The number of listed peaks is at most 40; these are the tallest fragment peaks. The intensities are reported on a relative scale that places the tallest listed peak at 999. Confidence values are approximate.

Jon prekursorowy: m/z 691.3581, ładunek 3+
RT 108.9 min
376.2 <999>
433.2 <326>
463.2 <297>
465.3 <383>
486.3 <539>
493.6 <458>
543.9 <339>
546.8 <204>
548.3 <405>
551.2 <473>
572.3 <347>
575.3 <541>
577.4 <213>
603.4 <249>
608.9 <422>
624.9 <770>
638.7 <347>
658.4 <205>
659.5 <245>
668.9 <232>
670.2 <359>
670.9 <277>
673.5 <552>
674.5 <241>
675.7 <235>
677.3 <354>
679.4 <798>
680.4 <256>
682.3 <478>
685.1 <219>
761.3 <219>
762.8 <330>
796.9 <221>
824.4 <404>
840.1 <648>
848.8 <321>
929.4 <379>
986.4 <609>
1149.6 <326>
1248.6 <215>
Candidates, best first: {"[TMT6plex]-EGDVGSLVYVM[Oxidation]EDGK[TMT6plex]": "99%"}
Molecular formula: C84[13C]8H148N18[15N]2O31S; Calculated monoisotopic mass: 2071.0549 Da; Precursor error: -1.2 ppm; Intensity explained: 46%; From protein: cGMP-dependent protein kinase 1 (PRKG1, Q13976); Protein positions: 133-147; Observed mass: 2071.052 Da; Order not shown by the fragments: E1-V8
Interpreted peaks: y1 (376.2) | y2 (433.2) | b8^2 (493.6) | y7^2 (543.9) | y3 (548.3) | b9^2 (575.3) | b10^2 (624.9) | y4 (677.3) | b12^2 (762.8) | y5 (824.4) | b14-H2O^2 (840.1) | b14^2 (848.8) | b8 (986.4) | b9 (1149.6) | b10 (1248.6)

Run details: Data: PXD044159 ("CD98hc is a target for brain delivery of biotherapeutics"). The sample analysed here came from Homo sapiens. Digestion of the proteins employed trypsin. MS/MS on Orbitrap Fusion, fragmentation by CID. MS2 resolution: low (0.5 m/z tolerance).